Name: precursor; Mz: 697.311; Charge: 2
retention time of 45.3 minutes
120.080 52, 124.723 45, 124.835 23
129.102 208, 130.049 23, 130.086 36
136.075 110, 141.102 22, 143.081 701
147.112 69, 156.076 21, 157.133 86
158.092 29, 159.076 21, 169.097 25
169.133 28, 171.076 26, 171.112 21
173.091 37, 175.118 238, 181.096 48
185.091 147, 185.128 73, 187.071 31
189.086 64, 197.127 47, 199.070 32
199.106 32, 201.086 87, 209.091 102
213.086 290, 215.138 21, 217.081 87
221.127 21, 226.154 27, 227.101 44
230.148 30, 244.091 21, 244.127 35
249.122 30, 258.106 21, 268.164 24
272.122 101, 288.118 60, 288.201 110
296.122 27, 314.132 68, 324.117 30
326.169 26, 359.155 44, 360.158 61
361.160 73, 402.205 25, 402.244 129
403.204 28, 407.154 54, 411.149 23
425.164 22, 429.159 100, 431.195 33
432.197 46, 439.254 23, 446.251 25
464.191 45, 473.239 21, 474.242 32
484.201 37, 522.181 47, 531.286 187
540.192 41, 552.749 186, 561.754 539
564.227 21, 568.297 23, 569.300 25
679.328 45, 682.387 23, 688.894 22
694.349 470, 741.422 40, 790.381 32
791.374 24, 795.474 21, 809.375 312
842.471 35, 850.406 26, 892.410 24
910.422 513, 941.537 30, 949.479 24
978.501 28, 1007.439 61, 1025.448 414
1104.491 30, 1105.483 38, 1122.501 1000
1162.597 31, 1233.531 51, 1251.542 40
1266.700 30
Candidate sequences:
#1 AAEPDTDYENLR - confident, 99%
Modifications: none; Calculated mass: 1392.6157 Da; Share of listed intensity explained: 75%; Bond coverage: 10 of 11; Protein: Ryanodine receptor 1 (Ryr1, E9PZQ0); Taxon: Mus musculus; Measured neutral mass: 1392.607 Da; Residues the ladder does not order: none
Fragment assignments:
136.075 → imm. Y
143.081 → b2
158.092 → y1-NH3
173.091 → internal-AE-CO
175.118 → y1
185.091 → internal-PD-CO
189.086 → internal-DT-CO
199.070 → internal-DT-H2O
199.106 → internal-EP-CO
201.086 → internal-AE
209.091 → internal-EP-H2O
213.086 → internal-PD
217.081 → internal-DT
227.101 → internal-EP
244.091 → internal-EN
244.127 → a3
272.122 → b3
288.201 → y2
296.122 → internal-PDT-H2O
314.132 → internal-PDT
402.244 → y3
407.154 → internal-YEN
429.159 → internal-PDTD
484.201 → b5
522.181 → internal-DYEN
531.286 → y4
552.749 → y9-H2O(2+)
561.754 → y9(2+)
694.349 → y5
809.375 → y6
892.410 → y7-H2O
910.422 → y7
1007.439 → y8-H2O
1025.448 → y8
1104.491 → y9-H2O
1105.483 → y9-NH3
1122.501 → y9
1233.531 → y10-H2O
1251.542 → y10

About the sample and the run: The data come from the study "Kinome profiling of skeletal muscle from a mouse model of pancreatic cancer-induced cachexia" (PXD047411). The sample originates from Mus musculus. The study examines how pancreatic cancer-induced cachexia changes the active kinome of skeletal muscle. Mice received orthotopic pancreatic cancer cells or a sham surgery. Quadriceps muscle was collected when tumour-bearing mice showed cachexia and was profiled by kinase inhibitor bead enrichment and LC-MS/MS. Sample conditions: strain: C57BL/6J; material: quadriceps muscle; extract: multiplexed kinase inhibitor bead enrichment. Protease: trypsin. Mass spectrometer: Q Exactive HF. Fragmentation method: HCD.